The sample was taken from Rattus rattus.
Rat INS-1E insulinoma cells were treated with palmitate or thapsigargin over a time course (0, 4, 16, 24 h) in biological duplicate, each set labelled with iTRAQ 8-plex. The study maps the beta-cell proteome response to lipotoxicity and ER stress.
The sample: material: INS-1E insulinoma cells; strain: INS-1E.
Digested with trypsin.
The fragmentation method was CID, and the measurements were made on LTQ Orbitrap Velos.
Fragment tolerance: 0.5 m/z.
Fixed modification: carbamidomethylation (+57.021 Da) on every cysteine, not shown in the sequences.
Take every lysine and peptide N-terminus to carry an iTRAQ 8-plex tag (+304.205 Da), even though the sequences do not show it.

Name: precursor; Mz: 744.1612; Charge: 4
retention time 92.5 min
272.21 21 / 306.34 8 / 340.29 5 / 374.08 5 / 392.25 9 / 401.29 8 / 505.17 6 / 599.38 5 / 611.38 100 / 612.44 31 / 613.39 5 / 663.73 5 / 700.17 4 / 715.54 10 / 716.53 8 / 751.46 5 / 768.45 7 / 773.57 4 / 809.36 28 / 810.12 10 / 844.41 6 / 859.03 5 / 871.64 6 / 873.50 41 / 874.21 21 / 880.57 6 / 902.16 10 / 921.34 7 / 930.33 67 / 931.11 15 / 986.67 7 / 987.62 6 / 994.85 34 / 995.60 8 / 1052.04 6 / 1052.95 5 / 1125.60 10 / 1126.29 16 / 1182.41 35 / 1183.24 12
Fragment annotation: y5 = 611.38, b15²⁺ = 930.33, b14²⁺ = 873.50, b19²⁺ = 1182.41, b16²⁺ = 994.85, y5 M+1 = 612.44, b13²⁺ = 809.36, y2 = 272.21, b18²⁺ = 1125.60, y5²⁺ = 306.34, y3 = 401.29, b5 = 768.45, y8 = 986.67, b17²⁺ = 1052.04, b12²⁺ = 773.57
Sequence: GPPIVLEATLHLAEIEDM[Oxidation]LPLEPR
Estimated confidence: 0.99
Theoretical neutral mass: 2972.6199 Da | Observed mass: 2972.616 Da